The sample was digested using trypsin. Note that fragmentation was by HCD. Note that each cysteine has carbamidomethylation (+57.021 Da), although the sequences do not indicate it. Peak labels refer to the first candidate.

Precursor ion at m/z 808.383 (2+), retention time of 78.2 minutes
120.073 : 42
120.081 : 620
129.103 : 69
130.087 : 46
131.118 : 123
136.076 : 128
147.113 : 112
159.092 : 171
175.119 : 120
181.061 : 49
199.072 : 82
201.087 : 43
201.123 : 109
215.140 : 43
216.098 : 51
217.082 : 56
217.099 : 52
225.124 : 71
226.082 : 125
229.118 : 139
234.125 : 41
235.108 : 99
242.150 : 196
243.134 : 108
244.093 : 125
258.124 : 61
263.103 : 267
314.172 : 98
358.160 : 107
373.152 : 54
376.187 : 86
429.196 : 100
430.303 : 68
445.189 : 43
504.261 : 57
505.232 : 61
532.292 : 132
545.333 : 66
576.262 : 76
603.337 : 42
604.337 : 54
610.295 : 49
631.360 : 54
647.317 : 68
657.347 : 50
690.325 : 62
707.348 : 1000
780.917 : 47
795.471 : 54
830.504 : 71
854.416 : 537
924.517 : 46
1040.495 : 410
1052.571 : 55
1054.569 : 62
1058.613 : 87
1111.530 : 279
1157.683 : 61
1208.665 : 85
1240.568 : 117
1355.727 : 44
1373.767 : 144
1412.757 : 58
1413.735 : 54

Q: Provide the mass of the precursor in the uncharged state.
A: With 1.00728 as the proton mass, (m/z − 1.00728) × 2 = 1614.751 Da.

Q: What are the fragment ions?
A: 120.081 [immonium F]; 136.076 [immonium Y]; 159.092 [immonium W]; 175.119 [y1]; 201.087 [int. EA]; 201.123 [int. DL-CO]; 215.140 [int. LE-CO]; 216.098 [int. SGA]; 225.124 [int. LE-H2O]; 229.118 [int. DL]; 235.108 [a2]; 243.134 [int. LE]; 258.124 [int. AW]; 263.103 [b2]; 314.172 [int. LEA]; 358.160 [int. DLE]; 376.187 [b3]; 429.196 [int. DLEA]; 505.232 [b4]; 576.262 [b5]; 610.295 [y6]; 690.325 [y7-NH3]; 707.348 [y7]; 854.416 [y8]; 1040.495 [y9]; 1111.530 [y10]; 1240.568 [y11]

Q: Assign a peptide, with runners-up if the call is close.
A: FDLEAWFPGSGAYR
Probability: 99%
Further peaks fit a co-eluting peptide: ENFSDTGNFGFGVQEHIDLGIK/3 at m/z 808.72, with 147.113 [y1]; 244.093 [b2]; 430.303 [y4]; 545.333 [y5]; 795.471 [y7]; 924.517 [y8]; 1052.571 [y9]; 1208.665 [y11]; 1355.727 [y12]; 1412.757 [y13]